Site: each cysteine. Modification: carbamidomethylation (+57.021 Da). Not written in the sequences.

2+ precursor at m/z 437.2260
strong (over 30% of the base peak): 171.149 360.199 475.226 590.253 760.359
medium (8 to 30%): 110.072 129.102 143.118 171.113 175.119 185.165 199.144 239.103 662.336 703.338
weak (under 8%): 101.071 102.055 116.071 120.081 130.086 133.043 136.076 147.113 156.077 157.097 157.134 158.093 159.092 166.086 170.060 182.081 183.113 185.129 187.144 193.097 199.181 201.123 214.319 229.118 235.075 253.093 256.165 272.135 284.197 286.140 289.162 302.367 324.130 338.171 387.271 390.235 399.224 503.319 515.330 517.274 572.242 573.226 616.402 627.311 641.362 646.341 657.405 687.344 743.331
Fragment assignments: 760.359 (y(7)); 590.253 (y(5)); 475.226 (y(4)); 360.199 (y(3)); 703.338 (y(6)); 171.113 (b(2)); 175.119 (y(1)); 143.118 (a(2)); 201.123 (int. ID-CO); 229.118 (int. ID); 743.331 (y(7)-NH3); 289.162 (y(2)); 272.135 (y(2)-NH3); 573.226 (y(5)-NH3); 572.242 (y(5)-H2O); 286.140 (int. GID); 399.224 (b(4)); 284.197 (b(3)); 158.093 (y(1)-NH3)
Candidate: LGIDDANR (confident, 99%)
Modified residues: none
Elemental formula: C35H60N12O14
Cleavages seen: 7 of 7
Organism: Legionella pneumophila
Residues the ladder does not order: none

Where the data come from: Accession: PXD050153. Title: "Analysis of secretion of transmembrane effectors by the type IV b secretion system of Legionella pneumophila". This one is from Legionella pneumophila. Enzyme used for proteolysis: trypsin. Precursors were fragmented using HCD; instrument: Q Exactive.